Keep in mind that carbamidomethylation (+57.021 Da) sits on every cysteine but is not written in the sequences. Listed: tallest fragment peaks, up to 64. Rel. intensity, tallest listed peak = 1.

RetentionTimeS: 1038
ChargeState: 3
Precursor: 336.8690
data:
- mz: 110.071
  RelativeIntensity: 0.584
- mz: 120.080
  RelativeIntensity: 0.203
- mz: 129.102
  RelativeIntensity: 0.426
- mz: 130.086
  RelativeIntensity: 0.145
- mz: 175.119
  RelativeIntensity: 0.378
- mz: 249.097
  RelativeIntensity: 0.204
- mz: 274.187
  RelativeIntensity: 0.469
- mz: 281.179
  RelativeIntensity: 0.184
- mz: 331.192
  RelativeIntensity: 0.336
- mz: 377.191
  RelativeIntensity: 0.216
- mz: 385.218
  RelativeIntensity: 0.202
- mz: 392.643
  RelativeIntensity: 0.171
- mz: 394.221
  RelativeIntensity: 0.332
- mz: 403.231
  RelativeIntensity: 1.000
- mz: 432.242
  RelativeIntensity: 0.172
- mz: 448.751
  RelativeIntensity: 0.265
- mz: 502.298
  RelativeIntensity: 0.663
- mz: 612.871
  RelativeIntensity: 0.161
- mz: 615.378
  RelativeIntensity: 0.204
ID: KQHLVEVR (confident)
Molecular formula: C44H77N15O12
Calculated monoisotopic mass: 1007.5876 Da
Precursor error: -2.4 ppm
Bond coverage: 5 of 7
Measured neutral mass: 1007.585 Da
Residues the ladder does not order: K1-H3
Interpreted peaks: 110.071 Imm-H; 120.080 b2-H2O 2+; 175.119 y1; 274.187 y2; 331.192 precursor-NH3 3+; 377.191 b3-NH3; 385.218 y3-H2O; 394.221 b3; 403.231 y3; 432.242 y7-NH3 2+; 502.298 y4; 615.378 y5

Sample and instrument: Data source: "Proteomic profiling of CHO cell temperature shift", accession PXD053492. The sample was obtained from Cricetulus griseus. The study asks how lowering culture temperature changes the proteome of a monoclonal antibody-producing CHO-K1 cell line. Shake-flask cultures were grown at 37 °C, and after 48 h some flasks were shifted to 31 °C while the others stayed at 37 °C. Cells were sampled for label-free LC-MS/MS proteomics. Recorded for this sample: strain: CHO-K1 (monoclonal antibody producing); material: cells; medium: SFM-II; treatment: 37 °C (no shift). The protease here was trypsin. Mass spectrometer Orbitrap Eclipse, fragmentation HCD.